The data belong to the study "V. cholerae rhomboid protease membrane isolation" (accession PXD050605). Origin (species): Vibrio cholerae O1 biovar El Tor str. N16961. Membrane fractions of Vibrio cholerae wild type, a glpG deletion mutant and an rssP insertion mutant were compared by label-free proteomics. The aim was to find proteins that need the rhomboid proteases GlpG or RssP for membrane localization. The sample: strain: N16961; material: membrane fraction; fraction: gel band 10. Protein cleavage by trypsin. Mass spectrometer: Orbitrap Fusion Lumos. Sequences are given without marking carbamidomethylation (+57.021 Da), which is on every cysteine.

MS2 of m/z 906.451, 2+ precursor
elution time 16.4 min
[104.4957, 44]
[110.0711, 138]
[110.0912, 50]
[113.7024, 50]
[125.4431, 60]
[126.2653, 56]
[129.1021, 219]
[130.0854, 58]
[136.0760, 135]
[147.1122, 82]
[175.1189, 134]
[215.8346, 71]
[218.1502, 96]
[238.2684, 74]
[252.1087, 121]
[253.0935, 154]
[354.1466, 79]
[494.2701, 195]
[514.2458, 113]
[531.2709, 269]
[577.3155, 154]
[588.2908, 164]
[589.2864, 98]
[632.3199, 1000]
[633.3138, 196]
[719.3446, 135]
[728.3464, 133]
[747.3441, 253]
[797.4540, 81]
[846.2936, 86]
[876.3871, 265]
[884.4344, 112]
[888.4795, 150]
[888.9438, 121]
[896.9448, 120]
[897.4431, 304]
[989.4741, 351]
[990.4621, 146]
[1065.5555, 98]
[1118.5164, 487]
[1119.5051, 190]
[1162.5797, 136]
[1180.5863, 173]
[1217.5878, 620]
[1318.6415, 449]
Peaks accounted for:
- 175.1189: y1
- 531.2709: y4
- 632.3199: y5
- 747.3441: y6
- 876.3871: y7
- 989.4741: y8
- 1118.5164: y9
- 1217.5878: y10
- 1318.6415: y11
- 728.3464: y12++
- 494.2701: b4
- 1065.5555: b9
- 1180.5863: b10
- 514.2458: y4-NH3
- 719.3446: y12-H2O++
- 577.3155: b5-H2O
- 1162.5797: b10-H2O
- 897.4431: p-H2O++
- 253.0935: internal N[+0.9840]H
- 110.0711: imm(H)
Interpretation: KIN[+0.9840]HTVELEDTPCVR [fairly high, 95%]
Modified residues: deamidation on N3; Chemical formula: C76H126N22O27S; Bonds covered: 10 of 14; Protein: Large ribosomal subunit protein uL30 (rpmD, Q9KP02); Precursor neutral mass: 1810.887 Da